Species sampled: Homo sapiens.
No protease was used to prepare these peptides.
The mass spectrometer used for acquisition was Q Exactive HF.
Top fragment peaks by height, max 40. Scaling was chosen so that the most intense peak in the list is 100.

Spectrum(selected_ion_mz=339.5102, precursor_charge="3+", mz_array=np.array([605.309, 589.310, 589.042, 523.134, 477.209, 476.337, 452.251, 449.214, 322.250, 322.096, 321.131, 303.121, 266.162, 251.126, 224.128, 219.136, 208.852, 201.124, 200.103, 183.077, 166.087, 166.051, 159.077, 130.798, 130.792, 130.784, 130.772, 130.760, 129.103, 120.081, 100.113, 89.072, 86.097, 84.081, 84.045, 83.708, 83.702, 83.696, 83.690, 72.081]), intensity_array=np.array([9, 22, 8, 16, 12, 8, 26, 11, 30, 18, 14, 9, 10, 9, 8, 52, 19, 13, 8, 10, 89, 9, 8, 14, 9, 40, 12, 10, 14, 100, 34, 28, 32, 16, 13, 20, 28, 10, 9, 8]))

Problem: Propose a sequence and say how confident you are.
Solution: AQDLHKSAF, 0.99

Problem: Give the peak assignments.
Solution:
F immonium 120.081
y1 166.087
L/I immonium 86.097
y4 452.251
y5 589.310
K-NH3 immonium 84.081
Q-NH3 immonium 84.045
b2-NH3 183.077
b2 200.103

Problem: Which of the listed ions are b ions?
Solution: b2.

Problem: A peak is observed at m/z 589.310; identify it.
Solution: m/z: 589.310 | Ion: y5 | Description: the last 5 residues (HKSAF), charge 1+

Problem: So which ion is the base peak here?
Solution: That's F immonium at m/z 120.081, in other words the immonium ion of phenylalanine.

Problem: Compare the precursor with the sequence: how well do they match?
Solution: Calculation gives m/z 339.5102, hence an error of +0.1 ppm.